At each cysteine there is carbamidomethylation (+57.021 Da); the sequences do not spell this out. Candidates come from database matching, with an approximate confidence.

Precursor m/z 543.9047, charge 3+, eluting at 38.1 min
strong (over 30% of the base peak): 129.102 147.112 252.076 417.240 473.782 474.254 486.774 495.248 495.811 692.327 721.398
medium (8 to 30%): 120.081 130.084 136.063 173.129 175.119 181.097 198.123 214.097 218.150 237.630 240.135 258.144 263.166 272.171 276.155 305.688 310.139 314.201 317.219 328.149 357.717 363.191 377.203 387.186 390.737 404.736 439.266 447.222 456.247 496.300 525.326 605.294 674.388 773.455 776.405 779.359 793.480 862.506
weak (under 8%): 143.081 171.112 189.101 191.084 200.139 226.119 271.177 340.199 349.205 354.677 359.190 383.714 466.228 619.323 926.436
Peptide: KKT[Phospho]VS[Phospho]FSSMPTEK
Certainty: 0.95
Modified residues: phosphorylation on T3 and phosphorylation on S5 | Elemental formula: C64H110N16O27P2S | Matched intensity: 34% | Bonds covered: 8 of 12 | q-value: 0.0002 | Source protein: Inactive phospholipase C-like protein 2 (PLCL2, Q9UPR0) | Residues: 119-131 | Measured neutral mass: 1628.692 Da | Order taken from the database: T3-F6
Annotated peaks: y4 474.254; b2^2 129.102; y1 147.112; y6 692.327; imm(F) 120.081; y7 779.359; y4-18 456.247; y1-17 130.084; y2-18 258.144; y5 605.294; y3 377.203; y2 276.155; y4^2 237.630; internal PTE 328.149; internal PTE-18 310.139; y3-18 359.190

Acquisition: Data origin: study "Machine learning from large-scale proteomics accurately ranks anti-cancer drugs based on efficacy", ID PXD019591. The material is from Homo sapiens. Sample details: material: cancer cell line. The peptides come from proteins digested with trypsin. Mass spectrometer used: Q Exactive Plus.